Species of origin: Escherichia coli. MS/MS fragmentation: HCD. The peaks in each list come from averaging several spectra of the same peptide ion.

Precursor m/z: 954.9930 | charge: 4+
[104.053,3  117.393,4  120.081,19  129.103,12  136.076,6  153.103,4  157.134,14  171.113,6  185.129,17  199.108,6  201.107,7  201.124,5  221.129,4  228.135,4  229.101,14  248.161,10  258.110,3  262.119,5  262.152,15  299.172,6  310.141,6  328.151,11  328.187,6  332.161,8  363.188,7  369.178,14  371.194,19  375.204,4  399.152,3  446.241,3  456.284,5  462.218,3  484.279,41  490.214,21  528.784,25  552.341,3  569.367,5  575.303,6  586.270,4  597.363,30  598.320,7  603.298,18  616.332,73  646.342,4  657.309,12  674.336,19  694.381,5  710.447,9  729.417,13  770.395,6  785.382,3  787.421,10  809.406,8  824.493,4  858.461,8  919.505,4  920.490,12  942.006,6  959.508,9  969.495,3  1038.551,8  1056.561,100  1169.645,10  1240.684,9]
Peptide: AIIDAILN[Deamidated]GSLDN[Deamidated]AETFTLPMFNLAIPTELPGVDTK
Probability: 0.35
Also possible: AIIDAILN[Deamidated]GSLDNAETFTLPMFN[Deamidated]LAIPTELPGVDTK - 0.30; AIIDAILNGSLDN[Deamidated]AETFTLPMFN[Deamidated]LAIPTELPGVDTK - 0.20
Protein: Phosphoenolpyruvate carboxykinase (ATP) (pckA, P22259) | Protein's organism: Escherichia coli
Fragment ions, taking the likeliest candidate: 104.053 [imm(M)], 120.081 [imm(F)], 129.103 [y1-H2O], 157.134 [a2], 171.113 [internal-PT-CO], 185.129 [b2], 199.108 [internal-PT], 201.107 [internal-PM-CO], 201.124 [internal-SL], 228.135 [internal-NL], 229.101 [internal-PM], 248.161 [y2], 262.119 [internal-FN], 299.172 [internal-NLA], 310.141 [internal-PTE-H2O], 328.151 [internal-PTE], 363.188 [y3], 369.178 [internal-PGVD], 375.204 [internal-FNL], 446.241 [internal-FNLA], 456.284 [a5], 484.279 [b5], 490.214 [internal-PMFN], 528.784 [y10^2+], 569.367 [a6], 597.363 [b6], 598.320 [y6-H2O], 603.298 [internal-PMFNL], 616.332 [y6], 674.336 [internal-PMFNLA], 710.447 [b7], 729.417 [y7], 858.461 [y8], 959.508 [y9], 1038.551 [y10-H2O], 1056.561 [y10], 1169.645 [y11], 1240.684 [y12]